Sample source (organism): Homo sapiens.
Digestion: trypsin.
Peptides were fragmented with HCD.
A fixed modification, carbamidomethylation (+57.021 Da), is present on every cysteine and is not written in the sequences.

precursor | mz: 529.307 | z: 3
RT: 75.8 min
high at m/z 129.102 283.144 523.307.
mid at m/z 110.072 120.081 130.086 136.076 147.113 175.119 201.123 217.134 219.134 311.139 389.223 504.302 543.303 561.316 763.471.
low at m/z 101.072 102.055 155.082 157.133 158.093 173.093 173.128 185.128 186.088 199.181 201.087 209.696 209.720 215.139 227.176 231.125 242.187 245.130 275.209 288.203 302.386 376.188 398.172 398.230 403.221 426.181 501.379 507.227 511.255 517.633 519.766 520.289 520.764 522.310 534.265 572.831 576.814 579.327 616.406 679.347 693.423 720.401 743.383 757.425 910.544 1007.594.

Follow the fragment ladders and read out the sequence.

In neutral form, the 3+ precursor at m/z 529.307 has a mass of 1584.899 Da.

The y-ion series, read from the C-terminus, with a start of 19.018 (water plus a proton):
y1 147.113: +128.095 = K
y2 275.209: +128.096 = K
y4 501.379: +226.170 = tentatively L/I + L/I
y5 616.406: +115.027 = D
y6 763.471: +147.065 = F
y7 910.544: +147.073 = F
y8 1007.594: +97.050 = P
From the last y ion to the intact peptide (MH+): 578.31 = a stretch of undetermined residues

b series, N-terminal residue first, counted from a proton (1.007):
b2 201.087: +200.080 = possibly A + E
b(n) 579.327: +378.240 = a stretch of undetermined residues

That gives <200.080><378.240>PFFD<226.170>KK; these steps do not settle the rest.

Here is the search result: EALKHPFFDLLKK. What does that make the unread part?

200.080: EA, 200.080 by calculation
378.240: LKH, 378.238 by calculation
226.170: LL, 226.168 by calculation
The peptide's calculated mass is 1584.903 Da.

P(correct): 99%
Peak assignments:
a1	102.055
immonium H	110.072
immonium F	120.081
y1-H2O	129.102
y1-NH3	130.086
y1	147.113
a2	173.093
b2	201.087
y2	275.209
int FDL	376.188
b7-H2O++	403.221
y4	501.379
y8++	504.302
int PFFD	507.227
precursor-H2O+++	523.307
b9-H2O++	534.265
b5-H2O	561.316
y9++	572.831
b5	579.327
y5	616.406
y11++	693.423
b12++	720.401
y6	763.471
y7	910.544
y8	1007.594